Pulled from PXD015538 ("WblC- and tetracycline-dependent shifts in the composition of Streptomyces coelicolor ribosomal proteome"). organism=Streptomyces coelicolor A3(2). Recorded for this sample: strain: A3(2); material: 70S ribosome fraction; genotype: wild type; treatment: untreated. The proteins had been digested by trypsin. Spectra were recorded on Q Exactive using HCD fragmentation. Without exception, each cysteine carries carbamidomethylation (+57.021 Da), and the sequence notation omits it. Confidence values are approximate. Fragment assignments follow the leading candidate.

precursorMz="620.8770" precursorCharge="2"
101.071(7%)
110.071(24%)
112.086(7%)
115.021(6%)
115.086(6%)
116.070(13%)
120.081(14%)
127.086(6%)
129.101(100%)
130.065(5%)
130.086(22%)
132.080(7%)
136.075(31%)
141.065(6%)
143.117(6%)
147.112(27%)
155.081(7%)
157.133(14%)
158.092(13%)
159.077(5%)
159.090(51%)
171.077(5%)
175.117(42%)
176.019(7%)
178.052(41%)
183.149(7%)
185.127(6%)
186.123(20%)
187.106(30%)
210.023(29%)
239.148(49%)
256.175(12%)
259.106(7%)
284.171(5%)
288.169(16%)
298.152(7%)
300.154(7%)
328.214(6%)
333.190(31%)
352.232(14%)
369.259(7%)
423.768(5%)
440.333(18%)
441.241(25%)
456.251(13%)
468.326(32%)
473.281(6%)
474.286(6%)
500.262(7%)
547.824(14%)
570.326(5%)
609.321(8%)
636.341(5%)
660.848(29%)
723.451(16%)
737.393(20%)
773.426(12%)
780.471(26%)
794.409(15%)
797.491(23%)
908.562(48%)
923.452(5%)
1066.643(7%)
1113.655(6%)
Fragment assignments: y1 (147.112); y2 (333.190); y7 (773.426); b2 (256.175); b3 (369.259); b4 (468.326); b7 (723.451); b8 (780.471); b9 (908.562); b10++ (547.824); y1-H2O (129.101); y1-NH3 (130.086); b2-NH3 (239.148); b3-NH3 (352.232); a4 (440.333); PGTGK internal (441.241); R-NH3 immonium (112.086); W immonium (159.090)
Candidates, best first: {"VRIVPGTGKWK": "99%"}
PTMs: none
Monoisotopic mass: 1239.7452 Da
Error: -4.6 ppm
Share of listed intensity explained: 47%
Observed mass: 1239.739 Da
Residues whose order the peaks leave open: V1-R2, P5-T7